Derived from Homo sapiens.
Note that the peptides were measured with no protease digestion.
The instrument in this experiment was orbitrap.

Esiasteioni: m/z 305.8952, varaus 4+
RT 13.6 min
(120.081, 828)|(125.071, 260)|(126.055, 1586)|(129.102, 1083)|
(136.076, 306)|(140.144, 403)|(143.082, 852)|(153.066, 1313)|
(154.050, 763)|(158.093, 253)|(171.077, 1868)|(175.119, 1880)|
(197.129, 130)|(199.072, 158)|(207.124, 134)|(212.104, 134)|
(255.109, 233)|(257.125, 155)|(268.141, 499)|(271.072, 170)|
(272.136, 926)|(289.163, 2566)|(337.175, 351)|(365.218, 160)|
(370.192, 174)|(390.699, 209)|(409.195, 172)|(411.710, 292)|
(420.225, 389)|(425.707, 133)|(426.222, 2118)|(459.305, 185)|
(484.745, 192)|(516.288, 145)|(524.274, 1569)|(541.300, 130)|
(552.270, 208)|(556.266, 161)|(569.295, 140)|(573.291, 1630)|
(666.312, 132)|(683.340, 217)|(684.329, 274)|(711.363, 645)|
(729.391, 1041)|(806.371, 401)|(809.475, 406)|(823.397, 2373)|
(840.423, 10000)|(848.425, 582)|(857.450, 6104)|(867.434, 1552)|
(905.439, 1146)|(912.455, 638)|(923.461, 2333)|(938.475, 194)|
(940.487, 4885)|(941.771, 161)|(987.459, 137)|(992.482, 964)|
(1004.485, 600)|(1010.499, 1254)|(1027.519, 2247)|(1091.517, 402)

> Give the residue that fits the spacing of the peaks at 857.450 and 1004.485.
That is a gap of 147.035, so it matches methionine (M) with oxidation (residue mass 147.035).

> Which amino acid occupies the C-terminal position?
Arginine, R.

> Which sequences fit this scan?
ESM[+15.9949]QRFHNR
Conf.: high, 99%

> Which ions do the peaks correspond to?
ion	m/z
F immonium	120.081
y1-17	158.093
y1	175.119
b2-18	199.072
y2-17	272.136
y2	289.163
y3-17	409.195
y3	426.222
y4-17	556.266
int. QRFH	569.295
y4	573.291
y5	729.391
y6-17	840.423
y6	857.450
y7-64	940.487
y7-17	987.459
y7	1004.485
y8-64	1027.519
y8	1091.517

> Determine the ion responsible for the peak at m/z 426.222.
The identity of the m/z 426.222 peak is y3: the last 3 residues (HNR), charge 1+.

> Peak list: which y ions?
y1, y2, y3, y4, y5, y6, y7 and y8.